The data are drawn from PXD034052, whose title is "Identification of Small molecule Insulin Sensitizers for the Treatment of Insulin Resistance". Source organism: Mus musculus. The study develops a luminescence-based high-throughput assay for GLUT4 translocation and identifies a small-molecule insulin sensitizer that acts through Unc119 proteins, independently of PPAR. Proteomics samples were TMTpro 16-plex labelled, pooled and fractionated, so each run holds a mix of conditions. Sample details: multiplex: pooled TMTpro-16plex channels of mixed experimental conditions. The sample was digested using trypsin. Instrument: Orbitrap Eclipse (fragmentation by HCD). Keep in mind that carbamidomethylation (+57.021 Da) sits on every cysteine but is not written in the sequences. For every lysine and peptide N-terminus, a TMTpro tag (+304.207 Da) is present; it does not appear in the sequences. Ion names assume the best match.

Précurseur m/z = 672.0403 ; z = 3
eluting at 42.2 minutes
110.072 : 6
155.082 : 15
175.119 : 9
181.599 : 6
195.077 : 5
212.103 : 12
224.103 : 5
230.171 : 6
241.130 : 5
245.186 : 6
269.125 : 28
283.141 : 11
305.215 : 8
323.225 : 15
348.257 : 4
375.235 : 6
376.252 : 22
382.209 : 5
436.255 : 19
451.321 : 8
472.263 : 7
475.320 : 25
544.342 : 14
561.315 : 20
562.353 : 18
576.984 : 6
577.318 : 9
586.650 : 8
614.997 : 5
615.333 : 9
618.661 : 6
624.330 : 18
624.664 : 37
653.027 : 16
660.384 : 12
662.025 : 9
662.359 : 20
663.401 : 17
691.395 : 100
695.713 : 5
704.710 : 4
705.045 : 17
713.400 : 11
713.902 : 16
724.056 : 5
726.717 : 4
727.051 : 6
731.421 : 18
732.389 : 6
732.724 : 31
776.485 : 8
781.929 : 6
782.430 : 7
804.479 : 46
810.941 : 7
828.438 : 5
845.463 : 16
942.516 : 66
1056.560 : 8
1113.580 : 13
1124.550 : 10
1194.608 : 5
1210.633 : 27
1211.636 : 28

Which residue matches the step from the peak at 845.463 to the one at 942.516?
The gap is 97.053, which matches proline (P), residue mass 97.053.

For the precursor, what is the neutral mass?
2013.099 Da, from (m/z − 1.00728) × 3.

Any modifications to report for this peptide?
None.

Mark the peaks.
b(4) (691.395), y(8) (942.516), b(5) (804.479), y(11) M+1 (1211.636), int. PGN (269.125), y(11) (1210.633), b(2) (475.320), b(1) (376.252), y(12)^2 (662.359), y(4) (561.315), b(3) (562.353), y(6) (731.421), a(4) (663.401), y(7) (845.463), int. PG (155.082), b(3)-18 (544.342), y(10) (1113.580), y(5) (660.384), int. NP (212.103), int. PNA (283.141), y(1) (175.119), intact tag (305.215), a(5) (776.485), y(9) (1056.560), y(3) (375.235), y(7)-17 (828.438), int. LPGN (382.209), a(1) (348.257)

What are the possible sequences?
AVSELPGNPNAVWTVR - almost certain, 99%

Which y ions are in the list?
y1, y3, y4, y5, y6, y7, y8, y9, y10, y11 and y12.

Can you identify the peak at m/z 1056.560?
The peak at m/z 1056.560 belongs to y(9), i.e. the last 9 residues (NPNAVWTVR), charge 1+.